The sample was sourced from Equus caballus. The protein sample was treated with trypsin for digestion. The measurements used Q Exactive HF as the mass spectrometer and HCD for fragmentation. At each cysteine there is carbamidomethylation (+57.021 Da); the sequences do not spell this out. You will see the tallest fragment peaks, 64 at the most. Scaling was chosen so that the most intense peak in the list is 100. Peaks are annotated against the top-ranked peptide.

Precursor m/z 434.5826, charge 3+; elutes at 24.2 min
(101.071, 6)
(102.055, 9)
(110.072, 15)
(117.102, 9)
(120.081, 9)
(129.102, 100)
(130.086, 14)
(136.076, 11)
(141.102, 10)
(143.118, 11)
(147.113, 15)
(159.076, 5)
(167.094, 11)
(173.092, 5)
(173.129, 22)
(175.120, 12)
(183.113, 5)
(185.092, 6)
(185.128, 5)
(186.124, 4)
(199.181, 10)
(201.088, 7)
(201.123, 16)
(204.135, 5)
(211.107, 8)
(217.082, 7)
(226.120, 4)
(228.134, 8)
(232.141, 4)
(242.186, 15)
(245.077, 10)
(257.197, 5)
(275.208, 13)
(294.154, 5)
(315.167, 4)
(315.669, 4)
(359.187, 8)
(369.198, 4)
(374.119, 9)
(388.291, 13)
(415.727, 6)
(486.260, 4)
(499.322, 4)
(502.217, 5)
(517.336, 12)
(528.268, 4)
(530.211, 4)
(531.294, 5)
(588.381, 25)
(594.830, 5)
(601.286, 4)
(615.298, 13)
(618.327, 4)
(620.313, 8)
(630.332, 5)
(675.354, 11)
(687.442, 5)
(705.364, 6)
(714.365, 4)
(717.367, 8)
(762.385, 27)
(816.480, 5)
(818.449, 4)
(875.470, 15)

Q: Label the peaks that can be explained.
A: y1 (147.113) | y2 (275.208) | y3 (388.291) | y4 (517.336) | y5 (588.381) | y6 (687.442) | y7 (816.480) | y10^2 (594.830) | b2 (242.186) | b4 (486.260) | b5 (615.298) | b6 (714.365) | y1-H2O (129.102) | y1-NH3 (130.086) | y2-H2O (257.197) | y4-H2O (499.322) | internal DEE (374.119) | internal KDEE (502.217) | Imm-E (102.055)

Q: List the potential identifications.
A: LKDEEVAQ[Deamidated]LKK (0.99)